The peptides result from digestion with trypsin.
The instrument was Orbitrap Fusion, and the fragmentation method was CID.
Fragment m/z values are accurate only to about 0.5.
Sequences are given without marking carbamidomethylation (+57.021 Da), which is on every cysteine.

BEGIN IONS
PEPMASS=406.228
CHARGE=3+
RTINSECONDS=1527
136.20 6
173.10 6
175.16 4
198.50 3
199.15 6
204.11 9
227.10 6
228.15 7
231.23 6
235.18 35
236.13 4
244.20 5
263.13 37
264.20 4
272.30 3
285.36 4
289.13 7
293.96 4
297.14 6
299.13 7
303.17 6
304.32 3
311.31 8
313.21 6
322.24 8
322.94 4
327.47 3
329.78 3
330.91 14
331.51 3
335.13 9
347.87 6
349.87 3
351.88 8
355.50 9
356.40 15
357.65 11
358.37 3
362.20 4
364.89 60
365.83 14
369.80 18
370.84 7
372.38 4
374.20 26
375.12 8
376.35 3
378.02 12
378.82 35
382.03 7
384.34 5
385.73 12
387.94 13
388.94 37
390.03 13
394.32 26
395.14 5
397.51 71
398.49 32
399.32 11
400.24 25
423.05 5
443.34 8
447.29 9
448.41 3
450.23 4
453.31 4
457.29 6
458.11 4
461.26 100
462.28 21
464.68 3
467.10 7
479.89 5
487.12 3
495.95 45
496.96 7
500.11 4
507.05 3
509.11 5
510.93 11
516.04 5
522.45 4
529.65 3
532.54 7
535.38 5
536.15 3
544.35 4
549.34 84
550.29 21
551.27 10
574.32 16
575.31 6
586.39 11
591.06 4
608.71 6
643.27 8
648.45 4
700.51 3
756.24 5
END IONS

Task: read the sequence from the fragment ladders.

Precursor (3+) at m/z 406.228: neutral mass 1215.662 Da.

y series, C-terminal end first, starting from the mass of water plus a proton (19.018):
y1 175.16: +156.14 = R
y2 303.17: +128.01 = K/Q
y3 374.20: +71.03 = A
y4 461.26: +87.06 = S
y5 574.32: +113.06 = L/I
Difference between MH+ and the last y ion: 642.35 = unidentified residues

Start at 1.007 (a proton) and follow the b series from the N-terminus:
b 457.29: +456.28 = unidentified residues
b 643.27: +185.98 = W

Partial sequence: {456.28}WLSA(K/Q)R. Leu and Ile weigh the same, so both are written L.

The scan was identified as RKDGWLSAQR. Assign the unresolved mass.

RKDG accounts for the 456.28 gap (calc. 456.244).
The peptide's calculated mass is 1215.647 Da.

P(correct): 99%
Explained peaks: {"175.16": "y(1)+", "303.17": "y(2)+", "322.24": "b(5)++", "369.80": "b(6)-H2O++", "374.20": "y(3)+", "375.12": "y(3)+ isotope", "378.82": "b(6)++", "457.29": "b(4)+", "461.26": "y(4)+", "462.28": "y(4)+ isotope", "574.32": "y(5)+", "575.31": "y(5)+ isotope", "643.27": "b(5)+"}